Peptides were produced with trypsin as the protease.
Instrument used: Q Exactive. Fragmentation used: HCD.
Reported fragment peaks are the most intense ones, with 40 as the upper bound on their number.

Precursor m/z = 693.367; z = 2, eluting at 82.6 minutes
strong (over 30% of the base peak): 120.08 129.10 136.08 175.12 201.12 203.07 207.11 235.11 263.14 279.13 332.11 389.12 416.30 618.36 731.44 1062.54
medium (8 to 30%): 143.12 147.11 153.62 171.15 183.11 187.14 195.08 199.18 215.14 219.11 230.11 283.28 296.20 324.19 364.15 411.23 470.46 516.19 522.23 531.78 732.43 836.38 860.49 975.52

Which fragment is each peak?
175.12 is y1 | 416.30 is y3 | 618.36 is y5 | 731.44 is y6 | 860.49 is y7 | 975.52 is y8 | 1062.54 is y9 | 531.78 is y9++ | 324.19 is b3 | 411.23 is b4 | 183.11 is a2 | 296.20 is a3 | 332.11 is internal-SDE

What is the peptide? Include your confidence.
  [Gln->pyro-Glu]-QVISDELSDKLR (99%)

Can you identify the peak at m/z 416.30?
The peak at m/z 416.30 is y3: the last 3 residues (KLR), charge 1+.

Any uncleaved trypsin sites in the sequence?
Cleavage did not occur after K10; the total is 1.

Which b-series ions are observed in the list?
b3 and b4.

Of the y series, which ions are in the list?
y1, y3, y5, y6, y7, y8 and y9.